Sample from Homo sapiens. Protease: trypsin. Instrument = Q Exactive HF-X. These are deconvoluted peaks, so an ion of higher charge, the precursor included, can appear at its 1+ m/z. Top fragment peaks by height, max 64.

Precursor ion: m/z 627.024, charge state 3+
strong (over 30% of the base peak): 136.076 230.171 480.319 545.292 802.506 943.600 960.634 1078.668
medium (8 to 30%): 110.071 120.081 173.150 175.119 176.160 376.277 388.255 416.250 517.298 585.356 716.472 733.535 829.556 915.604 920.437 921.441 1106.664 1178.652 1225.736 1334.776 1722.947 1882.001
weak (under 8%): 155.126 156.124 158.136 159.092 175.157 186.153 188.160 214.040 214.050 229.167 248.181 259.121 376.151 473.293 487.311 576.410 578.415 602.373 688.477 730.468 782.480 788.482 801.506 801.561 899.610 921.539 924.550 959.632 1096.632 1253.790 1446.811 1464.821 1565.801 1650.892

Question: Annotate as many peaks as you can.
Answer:
376.277  y(1)
733.535  y(2)
959.632  y(4)
480.319  y(4)^2
1334.776  y(7)
416.250  b(1)
545.292  b(2)
920.437  b(5)
388.255  a(1)
517.298  a(2)
376.151  PYD internal
136.076  imm(Y)
159.092  imm(W)
230.171  intact tag

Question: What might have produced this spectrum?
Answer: [+229.1629]-WEPYDPEK[+229.1629]K[+229.1629] (0.99)

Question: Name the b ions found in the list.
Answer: b1, b2 and b5.